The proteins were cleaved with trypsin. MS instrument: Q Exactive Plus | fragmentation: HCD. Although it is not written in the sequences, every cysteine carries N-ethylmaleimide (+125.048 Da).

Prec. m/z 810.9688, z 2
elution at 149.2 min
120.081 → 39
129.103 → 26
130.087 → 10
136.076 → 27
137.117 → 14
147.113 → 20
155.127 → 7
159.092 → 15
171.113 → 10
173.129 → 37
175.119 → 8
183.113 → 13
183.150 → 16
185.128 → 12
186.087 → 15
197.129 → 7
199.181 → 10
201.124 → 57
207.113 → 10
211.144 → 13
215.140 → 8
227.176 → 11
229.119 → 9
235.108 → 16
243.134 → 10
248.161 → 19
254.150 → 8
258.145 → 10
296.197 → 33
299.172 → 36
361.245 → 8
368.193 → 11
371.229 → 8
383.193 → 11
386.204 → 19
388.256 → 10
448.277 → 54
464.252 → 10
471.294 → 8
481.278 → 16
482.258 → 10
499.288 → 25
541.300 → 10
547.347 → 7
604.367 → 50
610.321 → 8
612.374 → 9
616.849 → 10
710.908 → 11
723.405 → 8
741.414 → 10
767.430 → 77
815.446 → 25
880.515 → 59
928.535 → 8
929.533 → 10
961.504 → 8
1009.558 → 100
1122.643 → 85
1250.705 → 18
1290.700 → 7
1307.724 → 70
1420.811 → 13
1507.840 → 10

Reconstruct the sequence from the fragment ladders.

The precursor has m/z 810.9688 and charge 2+, which gives a neutral mass of 1619.923 Da.

y ions in order from the C-terminus, measured from water plus a proton (19.018):
y1 147.113: +128.095 = K
y2 248.161: +101.048 = T
y3 361.245: +113.084 = L/I
y4 448.277: +87.032 = S
y5 547.347: +99.070 = V
y6 604.367: +57.020 = G
y7 767.430: +163.063 = Y
y8 880.515: +113.085 = L/I
y9 1009.558: +129.043 = E
y10 1122.643: +113.085 = L/I
y11 1250.705: +128.062 = Q
y12 1307.724: +57.019 = G
y13 1420.811: +113.087 = L/I
y14 1507.840: +87.029 = S
Last y ion to whole peptide (MH+): 113.09 = L/I

b ladder, read from the N-terminal end, beginning with a proton (1.007):
b2 201.124: +200.117 = tentatively L/I + S, or T + V, order unknown
b4 371.229: +170.105 = tentatively A + V, or G + L/I, order unknown
b5 499.288: +128.059 = Q
b6 612.374: +113.086 = L/I
b7 741.414: +129.040 = E

The peptide in the match is ISLGQLEIYGVSLTK, at 1619.913 Da by calculation. Caveat: nothing in these steps tells L from I.

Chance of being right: 0.99
Ions assigned: 1009.558 = y9, 1122.643 = y10, 767.430 = y7, 1307.724 = y12, 880.515 = y8, 201.124 = b2, 448.277 = y4, 604.367 = y6, 173.129 = a2, 299.172 = LGQ internal, 296.197 = b3-H2O, 136.076 = imm. Y, 129.103 = y1-H2O, 499.288 = b5, 147.113 = y1, 248.161 = y2, 386.204 = SLGQ internal, 1250.705 = y11, 481.278 = b5-H2O, 186.087 = GQ internal, 1420.811 = y13, 183.113 = b2-H2O, 710.908 = y13++, 130.087 = y1-NH3, 243.134 = LE internal, 616.849 = y11-H2O++, 258.145 = SLG internal, 741.414 = b7, 171.113 = LG internal, 482.258 = b5-NH3, 1507.840 = y14, 612.374 = b6, 371.229 = b4, 215.140 = LT internal, 361.245 = y3, 471.294 = a5, 723.405 = b7-H2O, 197.129 = LT-H2O internal, 547.347 = y5, 1290.700 = y12-NH3